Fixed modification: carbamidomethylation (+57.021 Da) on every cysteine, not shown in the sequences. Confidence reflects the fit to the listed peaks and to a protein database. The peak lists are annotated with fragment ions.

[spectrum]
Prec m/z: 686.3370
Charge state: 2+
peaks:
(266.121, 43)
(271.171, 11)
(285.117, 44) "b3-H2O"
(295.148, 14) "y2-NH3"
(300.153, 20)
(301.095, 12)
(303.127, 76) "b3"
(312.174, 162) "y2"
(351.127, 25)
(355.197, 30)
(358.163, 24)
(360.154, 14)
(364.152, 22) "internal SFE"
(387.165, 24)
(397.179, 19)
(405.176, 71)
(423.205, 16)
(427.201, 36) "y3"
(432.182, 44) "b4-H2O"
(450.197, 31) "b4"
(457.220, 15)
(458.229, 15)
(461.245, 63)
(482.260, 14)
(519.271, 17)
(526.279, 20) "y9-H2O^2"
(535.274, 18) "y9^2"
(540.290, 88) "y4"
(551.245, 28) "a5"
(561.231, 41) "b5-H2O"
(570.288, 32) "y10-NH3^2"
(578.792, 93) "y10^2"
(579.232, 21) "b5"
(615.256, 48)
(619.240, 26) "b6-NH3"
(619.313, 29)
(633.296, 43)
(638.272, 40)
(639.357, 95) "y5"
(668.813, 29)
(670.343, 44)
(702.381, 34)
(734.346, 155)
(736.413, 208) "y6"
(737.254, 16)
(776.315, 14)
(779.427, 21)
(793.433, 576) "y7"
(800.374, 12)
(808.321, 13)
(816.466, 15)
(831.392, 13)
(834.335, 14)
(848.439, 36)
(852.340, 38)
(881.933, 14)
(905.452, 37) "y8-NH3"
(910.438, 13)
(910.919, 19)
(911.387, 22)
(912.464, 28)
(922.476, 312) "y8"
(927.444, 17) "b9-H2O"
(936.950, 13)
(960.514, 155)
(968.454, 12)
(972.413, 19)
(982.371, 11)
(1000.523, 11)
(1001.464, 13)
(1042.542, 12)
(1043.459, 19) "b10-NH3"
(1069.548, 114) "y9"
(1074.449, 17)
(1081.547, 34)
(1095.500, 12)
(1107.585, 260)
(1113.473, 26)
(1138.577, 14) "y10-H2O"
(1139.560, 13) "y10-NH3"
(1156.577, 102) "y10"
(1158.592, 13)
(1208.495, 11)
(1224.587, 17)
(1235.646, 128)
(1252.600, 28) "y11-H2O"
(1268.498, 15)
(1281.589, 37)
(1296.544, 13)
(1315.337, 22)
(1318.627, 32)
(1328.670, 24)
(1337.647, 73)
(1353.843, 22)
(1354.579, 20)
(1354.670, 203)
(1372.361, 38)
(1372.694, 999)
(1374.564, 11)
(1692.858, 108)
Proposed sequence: TNSFEGPVLDHR (almost certain)
PTMs: none | Elemental formula: C59H90N18O20 | Calculated monoisotopic mass: 1370.6579 Da | Error: +1.1 ppm | Cleavages seen: 9 of 11 | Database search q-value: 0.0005 | Organism: Homo sapiens | Precursor neutral mass: 1370.659 Da | Order not shown by the fragments: T1-N2, H11-R12

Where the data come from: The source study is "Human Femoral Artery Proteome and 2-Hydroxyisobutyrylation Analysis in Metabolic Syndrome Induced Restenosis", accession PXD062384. Source species: Homo sapiens. Peptides were produced with trypsin as the protease. Spectra were acquired on timsTOF Pro. The peak lists were processed by MaxQuant, which moves fragments of known charge to their 1+ m/z.